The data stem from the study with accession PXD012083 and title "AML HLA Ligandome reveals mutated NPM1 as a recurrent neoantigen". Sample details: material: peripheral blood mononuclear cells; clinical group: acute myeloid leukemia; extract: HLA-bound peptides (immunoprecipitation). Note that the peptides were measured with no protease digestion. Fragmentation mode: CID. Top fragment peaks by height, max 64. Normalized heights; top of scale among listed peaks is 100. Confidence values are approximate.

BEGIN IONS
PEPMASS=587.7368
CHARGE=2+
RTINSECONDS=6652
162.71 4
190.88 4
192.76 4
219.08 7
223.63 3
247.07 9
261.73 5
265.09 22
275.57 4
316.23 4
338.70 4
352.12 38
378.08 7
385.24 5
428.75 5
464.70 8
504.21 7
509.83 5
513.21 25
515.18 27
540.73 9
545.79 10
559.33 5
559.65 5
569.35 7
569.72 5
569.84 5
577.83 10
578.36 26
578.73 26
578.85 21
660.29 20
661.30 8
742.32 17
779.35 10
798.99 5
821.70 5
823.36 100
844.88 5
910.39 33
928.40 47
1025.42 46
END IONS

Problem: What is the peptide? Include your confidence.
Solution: DMWRAYSDM [0.99]

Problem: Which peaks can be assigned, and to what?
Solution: {"219.08": "a2", "247.07": "b2", "265.09": "y2", "352.12": "y3", "464.70": "y7^2+", "504.21": "b8-H2O^2+", "513.21": "b8^2+", "515.18": "y4", "578.73": "p-H2O^2+", "660.29": "b5", "742.32": "y6", "823.36": "b6", "910.39": "b7", "928.40": "y7", "1025.42": "b8"}

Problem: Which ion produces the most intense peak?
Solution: The peak at m/z 823.36 is assigned to b6, which represents the first 6 residues (DMWRAY), charge 1+.

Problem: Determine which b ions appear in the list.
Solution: b2, b5, b6, b7 and b8.

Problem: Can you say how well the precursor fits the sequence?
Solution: m/z calculated: 587.7364. Resulting error: +0.6 ppm.